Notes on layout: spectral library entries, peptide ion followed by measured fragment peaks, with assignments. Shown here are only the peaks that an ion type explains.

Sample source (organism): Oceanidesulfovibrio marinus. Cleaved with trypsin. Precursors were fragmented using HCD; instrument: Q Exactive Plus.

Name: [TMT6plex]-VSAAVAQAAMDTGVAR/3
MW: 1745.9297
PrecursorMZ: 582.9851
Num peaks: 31
101.071 19 Q immonium
104.053 8 M immonium
171.113 7 internal-AV
172.108 5 internal-AQ-CO
175.119 21 y1
200.103 50 internal-AQ
229.129 4 y2-NH3
230.170 12 tag ion
246.156 8 y2
247.074 3 internal-MD
271.140 8 internal-AQA
299.170 3 internal-VAQ
301.243 3 a1
329.238 10 b1
402.245 12 y4
487.307 15 b3
501.244 6 y10-H2O++
503.293 51 y5
530.349 4 a4
558.344 97 b4
600.309 4 y6-H2O
618.320 31 y6
629.419 5 a5
657.412 100 b5
728.450 36 b6
749.360 36 y7
820.397 47 y8
856.508 7 b7
891.434 36 y9
1002.466 6 y10-NH3
1019.493 8 y10
Confidence in the match: near certain, 99%

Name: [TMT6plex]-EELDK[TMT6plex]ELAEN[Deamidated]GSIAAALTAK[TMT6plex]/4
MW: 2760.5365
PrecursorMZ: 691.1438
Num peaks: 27
115.087 7 internal-AA-CO
143.081 6 internal-AA
157.133 6 internal-LA-CO
185.128 7 internal-LA
215.139 10 internal-LT
230.170 15 tag ion
376.275 77 y1
447.312 80 y2
548.360 100 y3
601.836 12 b6++
643.433 8 y4-H2O
658.378 27 b7++
661.447 29 y4
693.897 26 b8++
714.471 7 y5-H2O
732.481 14 y5
758.418 18 b9++
803.516 7 y6
815.932 20 b10++
844.443 15 b11++
878.953 64 b12-H2O++
887.959 62 b12++
935.496 9 b13-H2O++
944.501 17 b13++
980.019 22 b14++
1015.538 19 b15++
1051.056 16 b16++
Confidence in the match: near certain, 98%

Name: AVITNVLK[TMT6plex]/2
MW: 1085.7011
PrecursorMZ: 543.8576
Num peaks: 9
143.118 19 a2
171.113 21 b2
230.170 45 tag ion
284.196 8 b3
376.275 100 y1
489.359 61 y2
588.428 17 y3
702.469 17 y4
803.518 19 y5
Confidence in the match: near certain, 99%